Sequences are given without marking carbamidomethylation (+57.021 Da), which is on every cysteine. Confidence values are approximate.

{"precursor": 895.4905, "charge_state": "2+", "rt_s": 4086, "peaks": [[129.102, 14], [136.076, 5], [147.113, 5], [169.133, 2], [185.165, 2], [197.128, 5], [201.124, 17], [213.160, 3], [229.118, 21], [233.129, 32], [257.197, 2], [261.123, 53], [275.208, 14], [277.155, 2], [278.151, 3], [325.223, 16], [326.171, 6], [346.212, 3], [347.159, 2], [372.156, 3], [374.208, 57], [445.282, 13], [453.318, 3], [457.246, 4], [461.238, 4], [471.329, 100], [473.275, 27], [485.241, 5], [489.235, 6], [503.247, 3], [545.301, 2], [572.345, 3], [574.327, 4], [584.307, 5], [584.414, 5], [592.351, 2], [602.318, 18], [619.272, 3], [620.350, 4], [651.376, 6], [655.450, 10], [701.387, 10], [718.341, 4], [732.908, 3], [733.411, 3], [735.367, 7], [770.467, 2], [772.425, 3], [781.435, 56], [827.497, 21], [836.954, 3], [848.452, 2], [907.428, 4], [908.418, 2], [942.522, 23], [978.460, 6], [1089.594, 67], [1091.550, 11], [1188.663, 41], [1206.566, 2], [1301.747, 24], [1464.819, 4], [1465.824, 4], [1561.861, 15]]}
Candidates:
1) VEPYLVFDGDAIPVKK	high, 99%
Modified residues: none | Elemental formula: C85H132N18O24 | Explained intensity: 91% | Cleavages seen: 12 of 15 | Protein: Exodeoxyribonuclease 1 (EXO1, P39875) | Location: 71-86 | Species: Saccharomyces cerevisiae | Precursor neutral mass: 1788.966 Da | Stretches of unproven order: V1-E2, G9-D10, P13-V14
Interpreted peaks: 471.329 is y4, 1089.594 is y10, 374.208 is int. PYL, 781.435 is y14²⁺, 261.123 is int. PY, 1188.663 is y11, 233.129 is int. PY-CO, 473.275 is int. PYLV, 1301.747 is y12, 942.522 is y9, 827.497 is y8, 229.118 is b2, 602.318 is b5, 201.124 is a2, 325.223 is int. PVK, 1561.861 is y14, 129.102 is y1-H2O, 275.208 is y2, 655.450 is y6, 701.387 is b6, 735.367 is int. PYLVFD, 326.171 is b3, 489.235 is b4, 651.376 is y12²⁺, 584.307 is b5-H2O, 584.414 is y5, 197.128 is int. PV, 136.076 is Imm-Y, 147.113 is y1, 1465.824 is y13 iso1, 1464.819 is y13, 574.327 is a5, 461.238 is a4, 836.954 is y15-H2O²⁺, 453.318 is y4-H2O, 213.160 is int. LV, 772.425 is y14-H2O²⁺, 733.411 is y13²⁺ iso1, 732.908 is y13²⁺, 503.247 is int. EPYL, 169.133 is int. PV-CO, 277.155 is int. YL, 1206.566 is b11, 185.165 is int. LV-CO, 545.301 is y10²⁺, 848.452 is b7, 257.197 is y2-H2O

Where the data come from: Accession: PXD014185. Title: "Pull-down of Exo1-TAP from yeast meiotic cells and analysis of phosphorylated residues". The sample is from Saccharomyces cerevisiae. Study of how the Cdc5 kinase phosphorylates the nuclease Exo1 during meiotic recombination in budding yeast. TAP-tagged Exo1 was pulled down from synchronous ndt80-deleted meiotic cells after induction of CDC5, and the gel band was analysed to map phosphorylated residues. Conditions of this sample: strain: VBD2070; material: meiotic cells; genotype: ndt80 deletion, Exo1-TAP, inducible CDC5; treatment: CDC5 induction; time: 8 h 15 min in meiosis (1 h 15 min after CDC5 induction); medium: sporulation medium; extract: Exo1-TAP pull-down, excised gel band. The peptides come from proteins digested with trypsin. Instrument: Q Exactive HF-X; fragmentation: HCD.